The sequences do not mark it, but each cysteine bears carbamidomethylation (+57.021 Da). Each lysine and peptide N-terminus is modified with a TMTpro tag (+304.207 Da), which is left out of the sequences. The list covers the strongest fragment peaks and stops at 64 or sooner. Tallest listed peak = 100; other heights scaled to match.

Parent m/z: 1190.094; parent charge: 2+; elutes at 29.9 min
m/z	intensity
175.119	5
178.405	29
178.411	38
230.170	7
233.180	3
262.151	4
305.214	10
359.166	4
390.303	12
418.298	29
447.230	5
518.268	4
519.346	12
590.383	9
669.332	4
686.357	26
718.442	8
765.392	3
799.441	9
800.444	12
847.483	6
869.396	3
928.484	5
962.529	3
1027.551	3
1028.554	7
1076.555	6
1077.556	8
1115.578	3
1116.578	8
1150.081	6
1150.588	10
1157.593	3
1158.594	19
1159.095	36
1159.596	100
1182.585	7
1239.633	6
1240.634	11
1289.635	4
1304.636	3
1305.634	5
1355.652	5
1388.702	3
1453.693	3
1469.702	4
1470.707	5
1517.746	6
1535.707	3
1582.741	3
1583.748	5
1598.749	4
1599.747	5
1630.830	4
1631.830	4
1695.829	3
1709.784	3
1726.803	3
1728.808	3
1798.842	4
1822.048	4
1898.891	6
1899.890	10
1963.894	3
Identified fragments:
  175.12 y1+
  262.15 y2+
  305.21 tag ion
  359.17 y3-NH3+
  390.30 a1+
  418.30 b1+
  447.23 y4+
  518.27 y5+
  519.35 b2+
  590.38 b3+
  669.33 y7-NH3+
  686.36 y7+
  718.44 b4+
  799.44 y8+
  847.48 b5+
  928.48 y9+
  1027.55 y10+
  1076.56 b7+
  1077.56 b7+ isotope
  1159.60 b8-CH4SO+
  1239.63 y12-CH4SO+
Best hit: ITAQENDM[Oxidation]EVELPAAANSR
Certainty: 0.99
Modifications: oxidation on M8
Chemical formula: C92[13C]7H164N26[15N]2O37S
Share of listed intensity explained: 47%
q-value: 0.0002
Protein: Kinesin-like protein KIF2C (KIF2C, Q99661)
Location: 122-140
Protein's organism: Homo sapiens
Precursor neutral mass: 2378.173 Da
Order not fixed by the main ion series: N6-D7, M8-E9, P13-A14, A16-N17

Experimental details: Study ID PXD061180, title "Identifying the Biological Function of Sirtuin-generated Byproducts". Species: Homo sapiens. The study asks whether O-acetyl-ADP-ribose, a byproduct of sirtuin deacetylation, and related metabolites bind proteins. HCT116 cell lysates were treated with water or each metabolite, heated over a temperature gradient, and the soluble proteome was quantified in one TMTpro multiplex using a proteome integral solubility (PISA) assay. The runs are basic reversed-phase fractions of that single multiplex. Sample details: strain: HCT116; material: cell lysate; extract: soluble fraction after 48-58 °C heat gradient; multiplexed treatments: water control, O-acetyl-ADP-ribose, ADP-ribose, nicotinamide, NAD, AMP (1 mM each). Enzymatic digestion was performed using trypsin. Instrument: Orbitrap Fusion Lumos (fragmentation by HCD).